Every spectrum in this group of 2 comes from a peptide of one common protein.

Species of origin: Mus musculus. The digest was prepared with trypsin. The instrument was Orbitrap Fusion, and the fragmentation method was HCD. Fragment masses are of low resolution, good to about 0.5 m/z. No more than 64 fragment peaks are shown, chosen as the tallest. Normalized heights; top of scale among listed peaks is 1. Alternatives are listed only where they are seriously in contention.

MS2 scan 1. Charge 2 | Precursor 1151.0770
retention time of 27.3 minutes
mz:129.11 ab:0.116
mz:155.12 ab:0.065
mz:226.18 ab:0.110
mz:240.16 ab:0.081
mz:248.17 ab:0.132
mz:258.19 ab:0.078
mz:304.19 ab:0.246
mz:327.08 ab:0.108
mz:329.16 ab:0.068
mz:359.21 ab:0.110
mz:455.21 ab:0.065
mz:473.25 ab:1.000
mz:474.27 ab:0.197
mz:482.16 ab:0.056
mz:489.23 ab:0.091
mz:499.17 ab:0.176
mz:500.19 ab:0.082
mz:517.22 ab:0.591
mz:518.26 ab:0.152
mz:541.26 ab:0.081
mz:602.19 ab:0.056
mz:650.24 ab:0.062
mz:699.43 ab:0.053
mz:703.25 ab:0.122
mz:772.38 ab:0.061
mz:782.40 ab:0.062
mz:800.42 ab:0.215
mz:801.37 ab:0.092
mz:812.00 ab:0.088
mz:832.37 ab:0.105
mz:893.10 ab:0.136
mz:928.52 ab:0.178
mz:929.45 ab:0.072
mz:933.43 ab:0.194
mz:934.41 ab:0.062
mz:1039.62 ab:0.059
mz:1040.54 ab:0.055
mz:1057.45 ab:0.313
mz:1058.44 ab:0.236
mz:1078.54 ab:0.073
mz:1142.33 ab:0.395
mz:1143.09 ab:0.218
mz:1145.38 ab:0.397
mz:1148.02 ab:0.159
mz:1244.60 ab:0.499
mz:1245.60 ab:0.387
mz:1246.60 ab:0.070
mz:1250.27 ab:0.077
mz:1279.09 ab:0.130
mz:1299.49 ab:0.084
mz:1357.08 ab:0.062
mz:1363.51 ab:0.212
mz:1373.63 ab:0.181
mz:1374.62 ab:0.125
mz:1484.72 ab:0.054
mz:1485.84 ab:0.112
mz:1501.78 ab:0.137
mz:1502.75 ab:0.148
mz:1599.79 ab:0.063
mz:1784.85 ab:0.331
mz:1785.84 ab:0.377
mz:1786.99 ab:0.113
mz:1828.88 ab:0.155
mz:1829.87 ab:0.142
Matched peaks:
m/z 129.11: y1-H2O
m/z 240.16: b2-H2O
m/z 248.17: y2
m/z 258.19: b2
m/z 359.21: b3
m/z 455.21: y4-H2O
m/z 473.25: y4
m/z 474.27: y4 iso1
m/z 489.23: a5
m/z 499.17: b5-H2O
m/z 517.22: b5
m/z 518.26: b5 iso1
m/z 602.19: y5
m/z 703.25: y6
m/z 772.38: a8
m/z 782.40: b8-H2O
m/z 800.42: b8
m/z 801.37: b8 iso1
m/z 832.37: y7
m/z 893.10: y16 2+
m/z 928.52: b9
m/z 929.45: b9 iso1
m/z 933.43: y8
m/z 934.41: y8 iso1
m/z 1039.62: b10-H2O
m/z 1057.45: b10
m/z 1058.44: b10 iso1
m/z 1142.33: precursor-H2O 2+
m/z 1244.60: y11
m/z 1245.60: y11 iso1
m/z 1373.63: y12
m/z 1374.62: y12 iso1
m/z 1484.72: y13-NH3
m/z 1501.78: y13
m/z 1502.75: y13 iso1
m/z 1784.85: y16
m/z 1785.84: y16 iso1
m/z 1828.88: b17
m/z 1829.87: b17 iso1
Candidates, best first:
1. KETSAPSVQEPTLTETEPQTK: confident, 99%

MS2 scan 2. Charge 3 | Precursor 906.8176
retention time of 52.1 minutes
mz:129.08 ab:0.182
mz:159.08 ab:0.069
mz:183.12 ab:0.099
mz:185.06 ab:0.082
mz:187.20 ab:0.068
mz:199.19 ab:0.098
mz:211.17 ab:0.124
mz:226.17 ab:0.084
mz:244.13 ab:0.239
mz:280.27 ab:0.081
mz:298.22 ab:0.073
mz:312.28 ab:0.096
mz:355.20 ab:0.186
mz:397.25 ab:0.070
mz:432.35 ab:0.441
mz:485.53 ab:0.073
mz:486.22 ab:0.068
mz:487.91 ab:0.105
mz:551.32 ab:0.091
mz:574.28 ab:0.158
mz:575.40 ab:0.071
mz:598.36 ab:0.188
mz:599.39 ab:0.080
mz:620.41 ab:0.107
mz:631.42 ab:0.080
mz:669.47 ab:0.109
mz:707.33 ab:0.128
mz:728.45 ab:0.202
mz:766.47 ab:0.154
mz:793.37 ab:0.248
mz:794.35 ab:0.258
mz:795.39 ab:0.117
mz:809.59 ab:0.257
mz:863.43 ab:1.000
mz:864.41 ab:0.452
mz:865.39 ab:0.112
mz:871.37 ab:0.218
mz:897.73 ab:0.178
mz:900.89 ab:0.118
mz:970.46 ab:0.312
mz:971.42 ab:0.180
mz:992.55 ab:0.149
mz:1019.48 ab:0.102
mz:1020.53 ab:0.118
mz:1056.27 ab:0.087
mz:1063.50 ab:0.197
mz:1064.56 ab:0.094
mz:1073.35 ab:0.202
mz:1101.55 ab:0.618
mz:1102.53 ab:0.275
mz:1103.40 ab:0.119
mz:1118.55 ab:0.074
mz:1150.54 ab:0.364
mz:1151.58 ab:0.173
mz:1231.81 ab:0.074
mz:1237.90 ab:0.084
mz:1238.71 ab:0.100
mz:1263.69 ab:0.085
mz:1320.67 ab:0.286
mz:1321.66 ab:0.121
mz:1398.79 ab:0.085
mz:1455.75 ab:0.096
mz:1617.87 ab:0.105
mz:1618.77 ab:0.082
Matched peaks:
m/z 129.08: y1-H2O or b2 2+
m/z 187.20: y3 2+
m/z 226.17: y2-H2O
m/z 244.13: y2
m/z 355.20: y3-H2O
m/z 432.35: y8 2+
m/z 486.22: b9 2+
m/z 551.32: b10 2+
m/z 574.28: b5
m/z 575.40: b5 iso1
m/z 598.36: y5
m/z 599.39: y5 iso1
m/z 669.47: y6
m/z 728.45: b14 2+
m/z 766.47: y7
m/z 809.59: y16 2+
m/z 863.43: y8
m/z 864.41: y8 iso1
m/z 871.37: b8
m/z 900.89: precursor-H2O 3+
m/z 970.46: b9
m/z 971.42: b9 iso1
m/z 992.55: y9
m/z 1063.50: y10
m/z 1064.56: y10 iso1
m/z 1073.35: y21 2+
m/z 1101.55: b10
m/z 1102.53: b10 iso1
m/z 1150.54: y11
m/z 1151.58: y11 iso1
m/z 1231.81: y24 2+
m/z 1263.69: y12
m/z 1320.67: y13
m/z 1321.66: y13 iso1
m/z 1398.79: b13
m/z 1455.75: b14
m/z 1617.87: y16
m/z 1618.77: y16 iso1
Candidates, best first:
1. KQSTEPSIVMPSIGLSAEPPAPKEPK: confident, 99%

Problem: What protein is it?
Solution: Microtubule-associated protein 2 (Map2, P20357).